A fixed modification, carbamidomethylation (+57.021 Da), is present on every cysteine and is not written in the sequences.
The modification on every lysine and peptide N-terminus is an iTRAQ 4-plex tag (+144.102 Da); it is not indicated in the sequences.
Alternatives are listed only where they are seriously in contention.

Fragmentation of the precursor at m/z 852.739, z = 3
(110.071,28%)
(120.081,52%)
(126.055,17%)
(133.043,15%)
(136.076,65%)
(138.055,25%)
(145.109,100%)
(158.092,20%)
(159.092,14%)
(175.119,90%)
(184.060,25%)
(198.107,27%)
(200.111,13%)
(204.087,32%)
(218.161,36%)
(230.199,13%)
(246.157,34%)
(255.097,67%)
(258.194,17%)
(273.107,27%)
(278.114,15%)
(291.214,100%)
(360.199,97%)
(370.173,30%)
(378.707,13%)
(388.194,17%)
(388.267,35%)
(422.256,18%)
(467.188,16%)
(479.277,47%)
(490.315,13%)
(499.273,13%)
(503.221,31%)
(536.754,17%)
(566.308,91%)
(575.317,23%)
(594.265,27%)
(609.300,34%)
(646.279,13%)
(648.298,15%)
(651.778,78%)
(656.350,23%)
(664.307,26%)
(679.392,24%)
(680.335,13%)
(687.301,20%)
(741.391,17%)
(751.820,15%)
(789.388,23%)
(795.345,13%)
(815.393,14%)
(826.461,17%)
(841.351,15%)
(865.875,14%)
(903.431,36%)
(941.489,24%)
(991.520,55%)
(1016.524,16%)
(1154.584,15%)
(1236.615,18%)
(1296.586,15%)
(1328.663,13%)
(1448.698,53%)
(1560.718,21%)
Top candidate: RPEEQCQDN(+0.98)AELDFISGMK
Match confidence: confident
Modified residues: deamidation on N9 | Molecular formula: C101[13C]6H170N28[15N]2O38S2 | Monoisotopic mass: 2555.1876 Da | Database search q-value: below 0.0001 | Source protein: A-kinase anchor protein 4 (Akap4, Q60662) | Protein's organism: Mus musculus | Neutral mass: 2555.195 Da
Peak identities:
y1 291.214
tag ion 145.109
y4 566.308
b9++ 651.778
Imm-F 120.081
y3 479.277
b8++ 594.265
y5 679.392
y7 941.489
b4 656.350
b10++ 687.301
y2 422.256
y6 826.461
b7++ 536.754
b11++ 751.820
Imm-C(cam) 133.043
b13++ 865.875

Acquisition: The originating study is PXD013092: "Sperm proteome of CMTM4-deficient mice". The biological material was derived from Mus musculus. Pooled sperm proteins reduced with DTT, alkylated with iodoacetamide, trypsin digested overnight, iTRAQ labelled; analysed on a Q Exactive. Conditions of this sample: material: sperm; itraq mix: Cmtm4 knockout and wild type. Digestion protease: trypsin. Instrument for these spectra: Q Exactive.